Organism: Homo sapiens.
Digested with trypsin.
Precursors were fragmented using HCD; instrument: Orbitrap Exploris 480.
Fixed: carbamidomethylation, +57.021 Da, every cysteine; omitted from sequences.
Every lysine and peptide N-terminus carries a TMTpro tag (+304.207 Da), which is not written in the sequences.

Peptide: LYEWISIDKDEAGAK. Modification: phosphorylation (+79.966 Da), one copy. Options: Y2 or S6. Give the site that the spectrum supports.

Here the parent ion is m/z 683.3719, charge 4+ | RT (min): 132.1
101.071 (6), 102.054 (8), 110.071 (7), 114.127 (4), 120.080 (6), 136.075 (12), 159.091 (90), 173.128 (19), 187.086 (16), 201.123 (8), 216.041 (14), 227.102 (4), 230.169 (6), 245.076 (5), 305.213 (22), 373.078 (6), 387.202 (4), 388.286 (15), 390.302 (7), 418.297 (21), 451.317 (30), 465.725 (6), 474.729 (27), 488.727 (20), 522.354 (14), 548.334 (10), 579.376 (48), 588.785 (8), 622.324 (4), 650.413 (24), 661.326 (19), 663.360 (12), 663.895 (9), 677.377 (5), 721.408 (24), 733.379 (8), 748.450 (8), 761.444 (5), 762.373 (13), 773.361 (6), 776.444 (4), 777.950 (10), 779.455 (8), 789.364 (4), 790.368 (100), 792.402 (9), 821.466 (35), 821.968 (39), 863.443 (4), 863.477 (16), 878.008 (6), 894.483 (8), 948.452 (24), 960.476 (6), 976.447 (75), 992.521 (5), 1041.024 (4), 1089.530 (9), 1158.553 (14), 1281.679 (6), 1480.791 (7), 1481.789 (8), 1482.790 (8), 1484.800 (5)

The answer is Y2, corresponding to LY(ph)EWISIDKDEAGAK. Supporting ion data: b3 at 790.368, y10²⁺ at 821.466 and b4 at 976.447. Fit: Y2, not S6.

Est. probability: 99%
Marked peaks: 102.054 is imm(E), 136.075 is imm(Y), 159.091 is imm(W), 173.128 is int. IS-CO, 201.123 is int. IS, 216.041 is imm(Y(ph)), 245.076 is int. DE, 305.213 is tag ion, 373.078 is int. Y(ph)E, 387.202 is int. WIS, 390.302 is a1, 418.297 is b1, 451.317 is y1, 522.354 is y2, 548.334 is int. DK, 579.376 is y3, 650.413 is y4, 661.326 is b2, 663.360 is int. DKD, 663.895 is y7²⁺, 677.377 is int. KDE, 721.408 is y8²⁺, 748.450 is int. SIDK, 761.444 is y5-H2O, 762.373 is a3, 776.444 is int. IDKD, 777.950 is y9²⁺, 779.455 is y5, 790.368 is b3, 792.402 is int. DKDE, 821.466 is y10²⁺, 821.968 is y10²⁺+i, 878.008 is y11²⁺, 894.483 is y6, 948.452 is a4, 976.447 is b4, 1041.024 is b11²⁺, 1089.530 is b5, 1158.553 is b6-H2O